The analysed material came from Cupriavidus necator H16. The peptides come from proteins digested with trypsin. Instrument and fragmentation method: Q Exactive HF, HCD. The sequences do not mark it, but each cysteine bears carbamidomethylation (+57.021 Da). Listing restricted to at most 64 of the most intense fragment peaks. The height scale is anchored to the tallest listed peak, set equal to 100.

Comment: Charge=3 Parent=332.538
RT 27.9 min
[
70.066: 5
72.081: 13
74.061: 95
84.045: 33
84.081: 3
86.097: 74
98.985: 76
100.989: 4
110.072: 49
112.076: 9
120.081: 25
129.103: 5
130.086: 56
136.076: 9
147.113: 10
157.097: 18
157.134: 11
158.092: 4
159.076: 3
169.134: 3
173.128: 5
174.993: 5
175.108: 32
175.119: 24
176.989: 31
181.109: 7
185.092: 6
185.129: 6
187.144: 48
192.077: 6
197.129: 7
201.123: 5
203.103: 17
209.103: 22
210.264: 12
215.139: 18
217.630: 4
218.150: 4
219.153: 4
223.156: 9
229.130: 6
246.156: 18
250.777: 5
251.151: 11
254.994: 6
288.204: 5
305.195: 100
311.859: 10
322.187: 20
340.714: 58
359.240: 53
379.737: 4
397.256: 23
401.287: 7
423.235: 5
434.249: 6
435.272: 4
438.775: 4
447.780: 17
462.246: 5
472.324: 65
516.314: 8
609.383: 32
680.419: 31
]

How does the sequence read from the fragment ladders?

Precursor neutral mass is 994.592 Da (m/z 332.538, charge state 3+).

With water plus a proton (19.018) as the starting point, the y ladder from the C-terminus reads:
y1 175.119: +156.101 = R
y2 246.156: +71.037 = A
y3 359.240: +113.084 = L/I
y4 472.324: +113.084 = L/I
y5 609.383: +137.059 = H
y6 680.419: +71.036 = A
Intact peptide (MH+) less the final y ion: 315.18 = an open gap

What the steps support is {315.18}AHLLAR; they leave the rest open. Each L may be isoleucine.

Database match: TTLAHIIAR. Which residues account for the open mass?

315.18: TTL, 315.179 by calculation
The whole peptide comes to 994.592 Da, against 994.592 measured.

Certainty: 0.99
Peak identities: 175.119 -> y1, 246.156 -> y2, 359.240 -> y3, 472.324 -> y4, 609.383 -> y5, 305.195 -> y5++, 680.419 -> y6, 340.714 -> y6++, 397.256 -> y7++, 447.780 -> y8++, 203.103 -> b2, 158.092 -> y1-NH3, 229.130 -> y2-NH3, 438.775 -> y8-H2O++, 185.092 -> b2-H2O, 74.061 -> a1, 175.108 -> a2, 157.134 -> LA-CO internal, 181.109 -> AH-CO internal, 185.129 -> LA internal, 187.144 -> TL-CO internal, 197.129 -> TL-H2O internal, 209.103 -> AH internal, 215.139 -> TL internal, 223.156 -> HI-CO internal, 251.151 -> HI internal, 322.187 -> LAH internal, 423.235 -> TLAH internal, 435.272 -> LAHI internal, 86.097 -> imm(L/I), 110.072 -> imm(H)